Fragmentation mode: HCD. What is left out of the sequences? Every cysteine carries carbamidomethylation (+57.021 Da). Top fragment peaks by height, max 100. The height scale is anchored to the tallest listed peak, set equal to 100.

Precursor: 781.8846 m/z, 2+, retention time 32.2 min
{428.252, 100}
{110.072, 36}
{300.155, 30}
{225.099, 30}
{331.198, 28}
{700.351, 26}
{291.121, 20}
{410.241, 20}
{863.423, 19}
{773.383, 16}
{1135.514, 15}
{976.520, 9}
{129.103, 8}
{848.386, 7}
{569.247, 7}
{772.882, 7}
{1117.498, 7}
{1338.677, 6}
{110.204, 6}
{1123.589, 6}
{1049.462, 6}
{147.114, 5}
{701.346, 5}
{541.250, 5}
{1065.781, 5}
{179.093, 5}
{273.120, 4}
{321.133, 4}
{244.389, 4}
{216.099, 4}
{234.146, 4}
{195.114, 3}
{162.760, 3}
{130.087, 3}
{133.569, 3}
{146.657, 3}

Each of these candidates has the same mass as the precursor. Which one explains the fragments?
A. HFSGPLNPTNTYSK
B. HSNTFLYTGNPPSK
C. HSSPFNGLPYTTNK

B fits best.

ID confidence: high, 99%
Marked peaks: 110.072 (immonium H), 129.103 (y1-18), 130.087 (y1-17), 147.114 (y1), 195.114 (PP internal), 216.099 (NT internal), 225.099 (b2), 234.146 (y2), 273.120 (TGN internal), 321.133 (b3-18), 331.198 (y3), 410.241 (y4-18), 428.252 (y4), 569.247 (b5-18), 700.351 (b6), 772.882 (precursor-18(2+)), 773.383 (precursor-17(2+)), 863.423 (y8), 976.520 (y9), 1117.498 (b10-18), 1123.589 (y10), 1135.514 (b10), 1338.677 (y12)